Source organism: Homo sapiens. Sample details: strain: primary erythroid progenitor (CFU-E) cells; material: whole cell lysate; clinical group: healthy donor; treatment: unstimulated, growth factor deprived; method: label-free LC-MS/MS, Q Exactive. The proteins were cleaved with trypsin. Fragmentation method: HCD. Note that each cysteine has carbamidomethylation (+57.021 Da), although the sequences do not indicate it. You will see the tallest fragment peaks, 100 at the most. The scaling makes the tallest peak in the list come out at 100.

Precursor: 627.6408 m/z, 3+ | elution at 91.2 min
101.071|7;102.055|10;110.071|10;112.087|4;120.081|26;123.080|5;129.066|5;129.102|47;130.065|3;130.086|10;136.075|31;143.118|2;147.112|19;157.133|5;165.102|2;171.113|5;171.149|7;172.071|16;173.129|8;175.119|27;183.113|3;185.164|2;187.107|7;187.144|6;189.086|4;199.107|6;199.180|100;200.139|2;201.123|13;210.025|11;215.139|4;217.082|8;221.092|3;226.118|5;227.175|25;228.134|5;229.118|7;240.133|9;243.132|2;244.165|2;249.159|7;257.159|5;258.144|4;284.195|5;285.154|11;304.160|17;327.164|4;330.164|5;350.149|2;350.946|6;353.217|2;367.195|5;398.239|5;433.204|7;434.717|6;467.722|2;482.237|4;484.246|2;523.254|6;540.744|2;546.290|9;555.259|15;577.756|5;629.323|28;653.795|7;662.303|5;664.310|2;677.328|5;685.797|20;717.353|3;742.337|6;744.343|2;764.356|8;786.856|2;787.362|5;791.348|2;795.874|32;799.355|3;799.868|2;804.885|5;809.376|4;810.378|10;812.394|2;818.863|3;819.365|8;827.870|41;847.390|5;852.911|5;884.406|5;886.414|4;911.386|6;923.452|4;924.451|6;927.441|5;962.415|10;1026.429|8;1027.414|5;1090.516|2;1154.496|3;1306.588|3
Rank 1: LIGNLSEKDM(+15.99)SMLEER, 99%
Modified residues: oxidation on M10; Calculated monoisotopic mass: 1879.9019 Da; Error: -0.7 ppm; Intensity explained: 46%; Bond coverage: 14 of 15; Source protein: Cytoskeleton-associated protein 5 (CKAP5, Q14008); Location: 1404-1419
Fragment annotation: 175.12: y1; 304.16: y2; 433.20: y3; 546.29: y4; 677.33: y5; 764.36: y6; 911.39: y7; 1026.43: y8; 1154.50: y9; 577.76: y9 2+; 685.80: y11 2+; 742.34: y12 2+; 799.36: y13 2+; 827.87: y14 2+; 884.41: y15 2+; 227.18: b2; 284.20: b3; 398.24: b4; 330.16: y5-H2O 2+; 847.39: y7-CH4SO; 962.42: y8-CH4SO; 1090.52: y9-CH4SO; 1306.59: y11-CH4SO; 653.80: y11-CH4SO 2+; 795.87: y14-CH4SO 2+; 818.86: y14-H2O 2+; 819.37: y14-NH3 2+; 199.18: a2; 285.15: internal-IGN; 102.06: imm(E); 112.09: imm(R-NH3)